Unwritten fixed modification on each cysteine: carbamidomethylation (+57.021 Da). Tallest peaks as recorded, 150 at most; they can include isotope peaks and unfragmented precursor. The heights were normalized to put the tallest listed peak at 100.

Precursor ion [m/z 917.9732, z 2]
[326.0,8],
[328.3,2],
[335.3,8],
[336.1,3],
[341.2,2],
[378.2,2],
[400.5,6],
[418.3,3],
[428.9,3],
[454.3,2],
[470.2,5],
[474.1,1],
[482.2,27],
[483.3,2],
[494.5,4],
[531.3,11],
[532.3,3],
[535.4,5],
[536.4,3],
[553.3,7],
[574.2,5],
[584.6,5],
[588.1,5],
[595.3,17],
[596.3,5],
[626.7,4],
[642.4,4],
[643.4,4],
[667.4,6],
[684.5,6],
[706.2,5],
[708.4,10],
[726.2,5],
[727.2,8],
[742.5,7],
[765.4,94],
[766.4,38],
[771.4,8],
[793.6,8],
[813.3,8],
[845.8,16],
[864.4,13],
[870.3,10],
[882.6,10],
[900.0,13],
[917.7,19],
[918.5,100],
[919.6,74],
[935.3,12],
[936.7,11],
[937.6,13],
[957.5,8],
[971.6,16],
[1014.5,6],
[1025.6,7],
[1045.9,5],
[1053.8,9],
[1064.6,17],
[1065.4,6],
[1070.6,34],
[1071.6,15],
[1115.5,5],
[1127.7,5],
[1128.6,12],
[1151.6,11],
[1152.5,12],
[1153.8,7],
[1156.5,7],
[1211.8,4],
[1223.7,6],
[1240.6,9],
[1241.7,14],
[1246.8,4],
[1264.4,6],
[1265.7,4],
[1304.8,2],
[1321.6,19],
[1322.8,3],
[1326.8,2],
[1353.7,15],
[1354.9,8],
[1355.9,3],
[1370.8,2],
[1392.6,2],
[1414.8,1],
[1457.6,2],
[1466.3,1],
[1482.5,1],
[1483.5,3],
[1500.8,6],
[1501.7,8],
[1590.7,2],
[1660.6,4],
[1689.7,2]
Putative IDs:
  IIDTAGLSEAVGLLM(ox)CR (0.99)
Monoisotopic mass: 1833.9329 Da; Matched intensity: 43%; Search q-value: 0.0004; Protein match: E3 ubiquitin-protein ligase TRIM32 (TRIM32, Q13049); Location: 85-101; Precursor neutral mass: 1833.932 Da; Order not shown by the fragments: I1-T4, G6-L7, E9-A10, C16-R17
Assignments: y(2) (335.3) | y(3) (482.2) | y(3) isotope (483.3) | b(6)-18 (553.3) | y(4) (595.3) | y(4) isotope (596.3) | b(7)-17 (667.4) | b(7) (684.5) | y(5) (708.4) | y(6) (765.4) | y(6) isotope (766.4) | b(8) (771.4) | y(7) (864.4) | b(10) (971.6) | y(9) (1064.6) | y(9) isotope (1065.4) | b(11) (1070.6) | b(11) isotope (1071.6) | b(12) (1127.7) | y(10) (1151.6) | b(13)-17 (1223.7) | b(13) (1240.6) | y(12) (1321.6) | y(12) isotope (1322.8) | b(14) (1353.7) | b(14) isotope (1354.9) | y(13) (1392.6) | b(15) (1500.8) | y(15)-18 (1590.7)

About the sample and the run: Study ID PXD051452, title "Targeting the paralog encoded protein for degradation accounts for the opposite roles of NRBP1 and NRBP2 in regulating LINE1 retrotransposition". The sample comes from Homo sapiens. The study asks how the paralogous pseudokinases NRBP1 and NRBP2 regulate LINE1 retrotransposition. Endogenous NRBP1/2 was immunoprecipitated from MCF-7 cells with an antibody recognising both proteins and compared with a normal rabbit IgG control, in three replicates, to define the interactome. Conditions of this sample: strain: MCF-7; material: cells; extract: immunoprecipitate, in-gel trypsin digest. Proteolysis: trypsin. The fragment scans are low resolution (about ±0.5 m/z).